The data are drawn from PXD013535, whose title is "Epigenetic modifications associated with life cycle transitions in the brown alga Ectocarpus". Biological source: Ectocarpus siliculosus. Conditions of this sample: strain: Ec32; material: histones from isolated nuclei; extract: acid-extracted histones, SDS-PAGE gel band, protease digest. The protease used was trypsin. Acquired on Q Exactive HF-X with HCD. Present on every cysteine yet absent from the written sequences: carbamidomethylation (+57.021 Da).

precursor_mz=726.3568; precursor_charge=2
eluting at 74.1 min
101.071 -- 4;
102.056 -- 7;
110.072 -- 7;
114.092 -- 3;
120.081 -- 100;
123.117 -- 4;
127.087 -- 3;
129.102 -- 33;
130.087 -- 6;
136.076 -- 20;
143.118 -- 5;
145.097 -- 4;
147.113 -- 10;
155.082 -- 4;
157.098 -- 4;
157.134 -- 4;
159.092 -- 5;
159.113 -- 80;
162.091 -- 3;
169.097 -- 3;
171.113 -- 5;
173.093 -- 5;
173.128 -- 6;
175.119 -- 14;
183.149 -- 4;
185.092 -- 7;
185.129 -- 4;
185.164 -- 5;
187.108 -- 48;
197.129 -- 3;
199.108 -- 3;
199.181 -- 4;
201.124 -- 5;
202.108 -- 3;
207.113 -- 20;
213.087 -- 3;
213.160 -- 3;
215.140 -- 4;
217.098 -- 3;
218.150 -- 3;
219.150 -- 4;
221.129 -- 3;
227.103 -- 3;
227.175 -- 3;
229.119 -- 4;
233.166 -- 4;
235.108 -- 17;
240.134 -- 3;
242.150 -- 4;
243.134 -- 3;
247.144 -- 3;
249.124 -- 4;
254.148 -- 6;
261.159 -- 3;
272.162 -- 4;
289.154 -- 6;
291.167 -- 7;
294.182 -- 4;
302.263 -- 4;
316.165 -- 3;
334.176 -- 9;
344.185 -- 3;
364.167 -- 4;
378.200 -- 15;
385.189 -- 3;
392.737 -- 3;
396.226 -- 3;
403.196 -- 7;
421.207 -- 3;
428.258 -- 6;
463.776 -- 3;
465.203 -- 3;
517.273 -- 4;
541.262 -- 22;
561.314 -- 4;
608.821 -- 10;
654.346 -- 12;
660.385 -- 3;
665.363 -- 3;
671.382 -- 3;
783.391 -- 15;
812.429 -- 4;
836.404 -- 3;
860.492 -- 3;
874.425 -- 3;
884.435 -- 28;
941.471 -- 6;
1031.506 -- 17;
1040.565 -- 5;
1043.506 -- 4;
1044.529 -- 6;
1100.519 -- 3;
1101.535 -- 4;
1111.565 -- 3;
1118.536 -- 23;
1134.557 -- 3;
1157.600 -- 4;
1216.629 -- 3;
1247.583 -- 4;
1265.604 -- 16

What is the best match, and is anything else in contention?
SVFSFTEIYSGSK (confidence 0.99)

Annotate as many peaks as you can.
- 120.08: F immonium
- 159.11: a2
- 187.11: b2
- 129.10: y1-H2O
- 884.44: y8
- 1118.54: y10
- 541.26: y5
- 136.08: Y immonium
- 207.11: FS-CO internal
- 235.11: FS internal
- 1031.51: y9
- 1265.60: y11
- 378.20: y4
- 783.39: y7
- 654.35: y6
- 147.11: y1
- 334.18: b3
- 291.17: y3
- 102.06: E immonium
- 403.20: b4-H2O
- 130.09: y1-NH3
- 215.14: EI-CO internal
- 249.12: FT internal
- 219.15: VF-CO internal
- 221.13: FT-CO internal
- 243.13: EI internal
- 421.21: b4
- 1100.52: y10-H2O
- 217.10: FS-H2O internal
- 316.17: b3-H2O
- 169.10: b2-H2O
- 247.14: VF internal
- 344.19: TEI internal

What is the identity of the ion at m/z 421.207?
m/z 421.207 is due to b4, that is, the first 4 residues (SVFS), charge 1+.